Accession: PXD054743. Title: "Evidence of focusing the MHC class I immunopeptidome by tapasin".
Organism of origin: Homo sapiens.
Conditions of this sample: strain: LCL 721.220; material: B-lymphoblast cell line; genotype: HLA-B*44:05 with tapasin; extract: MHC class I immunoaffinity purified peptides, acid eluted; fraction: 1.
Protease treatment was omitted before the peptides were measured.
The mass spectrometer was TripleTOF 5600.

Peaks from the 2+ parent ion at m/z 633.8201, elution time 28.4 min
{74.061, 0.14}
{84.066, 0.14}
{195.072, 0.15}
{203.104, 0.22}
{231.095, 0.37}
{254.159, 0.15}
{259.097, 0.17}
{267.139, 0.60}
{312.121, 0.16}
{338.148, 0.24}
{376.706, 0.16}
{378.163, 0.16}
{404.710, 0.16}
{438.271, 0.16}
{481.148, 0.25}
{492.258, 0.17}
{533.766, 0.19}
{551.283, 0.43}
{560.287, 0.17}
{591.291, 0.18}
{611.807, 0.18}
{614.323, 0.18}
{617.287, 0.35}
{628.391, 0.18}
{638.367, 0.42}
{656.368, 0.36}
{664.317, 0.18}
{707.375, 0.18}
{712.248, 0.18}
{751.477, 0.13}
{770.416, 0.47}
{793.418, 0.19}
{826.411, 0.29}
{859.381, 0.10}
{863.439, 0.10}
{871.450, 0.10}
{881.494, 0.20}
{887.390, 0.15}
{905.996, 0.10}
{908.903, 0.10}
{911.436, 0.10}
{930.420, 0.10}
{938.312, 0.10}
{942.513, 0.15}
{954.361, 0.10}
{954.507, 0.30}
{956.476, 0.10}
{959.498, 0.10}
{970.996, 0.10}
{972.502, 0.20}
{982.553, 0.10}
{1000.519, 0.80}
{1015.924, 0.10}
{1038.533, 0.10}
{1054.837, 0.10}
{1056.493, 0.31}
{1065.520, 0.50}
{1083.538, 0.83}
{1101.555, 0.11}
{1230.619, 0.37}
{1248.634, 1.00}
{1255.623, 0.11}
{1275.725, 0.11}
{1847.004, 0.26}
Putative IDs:
#1 EERKLNTETF	99%
Modifications: none | Calculated monoisotopic mass: 1265.6252 Da | Precursor mass error: +0.4 ppm | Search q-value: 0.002 | Neutral mass: 1265.626 Da | Order taken from the database: R3-L5
Assigned peaks:
y2 267.139
b2 259.097
b5 656.368
b6 770.416
b7 871.450
b8 1000.519
b9 1101.555
b9^2+ 551.283
y3-H2O 378.163
y9-H2O^2+ 560.287
b5-H2O 638.367
b6-H2O^2+ 376.706
b9-H2O 1083.538
a2 231.095
immonium T 74.061